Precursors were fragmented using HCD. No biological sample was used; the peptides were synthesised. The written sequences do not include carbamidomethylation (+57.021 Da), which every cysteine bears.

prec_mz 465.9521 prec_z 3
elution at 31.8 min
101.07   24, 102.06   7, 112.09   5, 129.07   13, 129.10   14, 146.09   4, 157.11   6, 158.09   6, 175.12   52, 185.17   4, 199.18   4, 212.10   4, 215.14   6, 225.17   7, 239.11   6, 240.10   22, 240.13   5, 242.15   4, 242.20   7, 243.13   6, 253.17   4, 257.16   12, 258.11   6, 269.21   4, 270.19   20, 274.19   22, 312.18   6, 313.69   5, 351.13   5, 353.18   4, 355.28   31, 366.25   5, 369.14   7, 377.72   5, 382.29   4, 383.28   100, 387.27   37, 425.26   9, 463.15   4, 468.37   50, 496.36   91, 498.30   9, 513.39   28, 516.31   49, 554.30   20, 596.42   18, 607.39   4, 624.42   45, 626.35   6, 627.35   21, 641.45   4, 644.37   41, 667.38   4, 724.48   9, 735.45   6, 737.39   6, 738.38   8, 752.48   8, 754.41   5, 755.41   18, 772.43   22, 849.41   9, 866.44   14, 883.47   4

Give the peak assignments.
y1 +R	175.12
y2 +V	274.19
y3 +L	387.27
y4 +E	516.31
y5 +Q	644.37
y6 +Q	772.43
b2 +RI	270.19
b3 +L	383.28
b4 +L	496.36
b5 +Q	624.42
b6 +Q	752.48
y1-18	157.11
y1-17	158.09
y2-17	257.16
y4-18	498.30
y5-17	627.35
y5-18^2	313.69
y6-17	755.41
y6-18^2	377.72
y7-17	883.47
b2-17	253.17
b3-17	366.25
b5-17	607.39
b6-17	735.45
a2	242.20
a3	355.28
a4	468.37
a5	596.42
a6	724.48
int. EL-28	215.14
int. QE-18	240.10
int. LQ	242.15
int. EL	243.13
int. QE	258.11
imm Q	101.07
imm E	102.06
imm R-17	112.09

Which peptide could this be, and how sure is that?
RILLQQQELVR
ID confidence: 0.99

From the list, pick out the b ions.
b2, b3, b4, b5 and b6.